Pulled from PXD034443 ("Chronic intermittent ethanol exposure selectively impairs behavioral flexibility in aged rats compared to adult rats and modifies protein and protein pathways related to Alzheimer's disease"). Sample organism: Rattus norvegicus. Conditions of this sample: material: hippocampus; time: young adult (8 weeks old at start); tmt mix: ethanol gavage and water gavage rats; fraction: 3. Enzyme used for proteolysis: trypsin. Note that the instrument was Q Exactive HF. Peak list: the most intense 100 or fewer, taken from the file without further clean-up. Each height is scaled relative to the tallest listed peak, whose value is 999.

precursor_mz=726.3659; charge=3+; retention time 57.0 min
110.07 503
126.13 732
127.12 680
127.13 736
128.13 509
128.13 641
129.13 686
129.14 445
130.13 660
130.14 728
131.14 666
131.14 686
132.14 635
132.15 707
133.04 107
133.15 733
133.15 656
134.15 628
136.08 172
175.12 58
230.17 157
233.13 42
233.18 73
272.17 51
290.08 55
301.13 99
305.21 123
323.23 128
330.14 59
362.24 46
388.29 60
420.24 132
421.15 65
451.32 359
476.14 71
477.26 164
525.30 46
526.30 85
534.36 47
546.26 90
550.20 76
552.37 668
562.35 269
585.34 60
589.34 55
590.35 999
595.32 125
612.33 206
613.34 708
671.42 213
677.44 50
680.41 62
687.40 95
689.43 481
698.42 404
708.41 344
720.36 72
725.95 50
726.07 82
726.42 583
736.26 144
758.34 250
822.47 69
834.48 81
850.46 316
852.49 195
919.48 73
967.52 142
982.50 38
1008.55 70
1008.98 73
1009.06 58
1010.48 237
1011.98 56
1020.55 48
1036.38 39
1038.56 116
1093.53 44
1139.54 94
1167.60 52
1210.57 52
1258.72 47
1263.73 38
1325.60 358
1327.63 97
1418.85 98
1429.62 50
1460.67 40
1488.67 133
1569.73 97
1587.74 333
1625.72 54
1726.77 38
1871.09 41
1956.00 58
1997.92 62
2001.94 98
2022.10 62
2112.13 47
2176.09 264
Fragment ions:
451.32  y1
552.37  y2
689.43  y3
852.49  y4
967.52  y5
1038.56  y6
1167.60  y7
1327.63  y8
1587.74  y10
420.24  b1
477.26  b2
590.35  b3
687.40  b4
850.46  b5
1139.54  b7
1210.57  b8
1325.60  b9
1488.67  b10
1625.72  b11
1726.77  b12
534.36  y2-H2O
671.42  y3-H2O
834.48  y4-H2O
1020.55  y6-H2O
1569.73  y10-H2O
562.35  a3
822.47  a5
1460.67  a10
720.36  precursor-H2O+++
290.08  C[+57.0215]E internal
301.13  YH internal
421.15  PYC[+57.0215] internal
476.14  C[+57.0215]EAD internal
550.20  PYC[+57.0215]E internal
736.26  PYC[+57.0215]EAD internal
110.07  imm. H
133.04  imm. C(cam)
136.08  imm. Y
305.21  cleaved tag
126.13  reporter ion
127.12  reporter ion
127.13  reporter ion
128.13  reporter ion
128.13  reporter ion
129.13  reporter ion
129.14  reporter ion
130.13  reporter ion
130.14  reporter ion
131.14  reporter ion
131.14  reporter ion
132.14  reporter ion
132.15  reporter ion
133.15  reporter ion
133.15  reporter ion
134.15  reporter ion
Possible peptides:
  [+304.2071]-DGLPYC[+57.0215]EADYHTK[+304.2071] - secure, 99%
PTMs: a TMTpro tag on the N-terminus, carbamidomethylation on C6 and a TMTpro tag on K13; Matched intensity: 77%; Backbone bonds with an ion: 12 of 12; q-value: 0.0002; Measured neutral mass: 2176.076 Da